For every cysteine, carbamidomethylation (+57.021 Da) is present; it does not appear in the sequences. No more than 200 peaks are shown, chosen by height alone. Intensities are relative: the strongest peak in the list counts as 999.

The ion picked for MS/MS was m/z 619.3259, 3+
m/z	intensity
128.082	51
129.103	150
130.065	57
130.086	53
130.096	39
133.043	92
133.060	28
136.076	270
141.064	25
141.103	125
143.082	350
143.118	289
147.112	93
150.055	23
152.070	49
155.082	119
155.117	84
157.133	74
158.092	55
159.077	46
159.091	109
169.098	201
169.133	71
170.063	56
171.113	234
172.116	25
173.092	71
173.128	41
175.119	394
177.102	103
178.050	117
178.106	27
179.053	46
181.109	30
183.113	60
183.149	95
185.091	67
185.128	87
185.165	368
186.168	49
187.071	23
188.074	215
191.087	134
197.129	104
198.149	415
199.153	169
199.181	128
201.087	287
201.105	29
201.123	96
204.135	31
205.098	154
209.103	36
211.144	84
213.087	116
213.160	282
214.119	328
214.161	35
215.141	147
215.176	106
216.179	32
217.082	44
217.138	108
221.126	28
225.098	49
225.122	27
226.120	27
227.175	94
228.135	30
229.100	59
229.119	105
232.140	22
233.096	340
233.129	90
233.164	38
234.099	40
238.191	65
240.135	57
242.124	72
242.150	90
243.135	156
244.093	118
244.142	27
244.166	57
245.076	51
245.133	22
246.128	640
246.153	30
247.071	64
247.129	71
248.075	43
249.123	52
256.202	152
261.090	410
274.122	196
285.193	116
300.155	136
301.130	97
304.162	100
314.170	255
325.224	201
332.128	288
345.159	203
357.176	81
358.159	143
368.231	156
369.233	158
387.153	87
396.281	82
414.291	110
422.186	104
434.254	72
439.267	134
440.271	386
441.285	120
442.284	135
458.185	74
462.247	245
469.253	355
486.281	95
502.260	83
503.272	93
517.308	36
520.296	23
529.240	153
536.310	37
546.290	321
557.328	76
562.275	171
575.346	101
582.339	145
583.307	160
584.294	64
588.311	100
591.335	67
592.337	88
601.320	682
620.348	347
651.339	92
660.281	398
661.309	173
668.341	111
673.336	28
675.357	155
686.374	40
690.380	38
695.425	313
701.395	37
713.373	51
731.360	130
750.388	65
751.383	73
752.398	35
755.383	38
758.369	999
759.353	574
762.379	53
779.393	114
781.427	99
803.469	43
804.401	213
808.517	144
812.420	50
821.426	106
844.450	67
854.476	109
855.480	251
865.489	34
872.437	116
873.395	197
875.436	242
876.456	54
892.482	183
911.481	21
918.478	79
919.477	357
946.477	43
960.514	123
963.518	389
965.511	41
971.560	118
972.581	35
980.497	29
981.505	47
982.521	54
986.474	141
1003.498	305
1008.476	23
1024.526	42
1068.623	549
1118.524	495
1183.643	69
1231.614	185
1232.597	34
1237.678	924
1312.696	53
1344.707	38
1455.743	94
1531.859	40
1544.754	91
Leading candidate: MEAVLEDPYILIHQGK (90%)
PTMs: none
Molecular formula: C84H134N20O25S
Mass error: +0.5 ppm
Matched intensity: 13%
Bond coverage: 12 of 15
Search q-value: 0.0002
Protein: Chaperonin GroEL (groL2, A0ABY3Z609)
Observed mass: 1854.956 Da
Order not fixed by the main ion series: M1-E2, V4-L5, H13-Q14
Annotation:
ion	m/z
y1	147.112
y2	204.135
y4	469.253
y5	582.339
y6	695.425
y7	808.517
y8	971.560
y8²⁺	486.281
y9	1068.623
y10	1183.643
y10²⁺	592.337
y11	1312.696
b2	261.090
b3	332.128
b6	673.336
y1-H2O	129.103
y1-NH3	130.086
a2	233.096
imm Y	136.076
a2 13C	234.099

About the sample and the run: This sample is of Streptomyces rimosus subsp. rimosus origin. Sample conditions: material: cells. The proteins were cleaved with trypsin. Analysis was carried out on Q Exactive HF. Note that fragments of known charge are reported as if singly charged.